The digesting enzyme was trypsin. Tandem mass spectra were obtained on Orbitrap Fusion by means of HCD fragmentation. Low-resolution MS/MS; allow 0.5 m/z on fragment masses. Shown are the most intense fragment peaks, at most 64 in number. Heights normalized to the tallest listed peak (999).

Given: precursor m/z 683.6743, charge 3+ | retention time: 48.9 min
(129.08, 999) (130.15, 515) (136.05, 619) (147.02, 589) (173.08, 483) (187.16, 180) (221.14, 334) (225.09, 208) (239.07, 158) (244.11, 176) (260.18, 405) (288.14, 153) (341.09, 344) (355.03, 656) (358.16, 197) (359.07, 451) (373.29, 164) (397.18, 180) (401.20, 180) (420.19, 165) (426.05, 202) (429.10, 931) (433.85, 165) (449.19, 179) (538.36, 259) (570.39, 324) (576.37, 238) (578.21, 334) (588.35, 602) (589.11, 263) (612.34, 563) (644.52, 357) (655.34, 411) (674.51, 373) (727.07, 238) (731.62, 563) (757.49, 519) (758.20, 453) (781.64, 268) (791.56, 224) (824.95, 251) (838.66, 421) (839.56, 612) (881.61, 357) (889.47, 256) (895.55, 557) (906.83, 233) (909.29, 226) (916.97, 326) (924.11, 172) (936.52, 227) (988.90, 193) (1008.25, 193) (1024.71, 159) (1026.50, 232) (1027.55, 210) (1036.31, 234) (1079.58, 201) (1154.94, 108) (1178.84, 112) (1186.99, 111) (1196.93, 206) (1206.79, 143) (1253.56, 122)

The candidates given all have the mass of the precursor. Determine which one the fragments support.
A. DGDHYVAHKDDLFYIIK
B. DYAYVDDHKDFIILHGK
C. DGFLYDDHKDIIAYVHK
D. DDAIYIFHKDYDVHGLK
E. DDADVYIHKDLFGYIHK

Option A: DGDHYVAHKDDLFYIIK. A count of matched b and y ions gives 18 for A, 4 for B, 5 for C, 6 for D and 2 for E.

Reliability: firm
Annotation: 129.08 y1-18, 136.05 immonium Y, 147.02 y1, 173.08 b2, 187.16 y3^2, 260.18 y2, 288.14 b3, 373.29 y3, 397.18 a4, 578.21 y9^2, 588.35 b5 or y14^3, 731.62 y12^2, 757.49 b13^2, 758.20 b7, 838.66 b14^2, 881.61 y14^2, 895.55 b15^2, 1026.50 y8, 1253.56 b11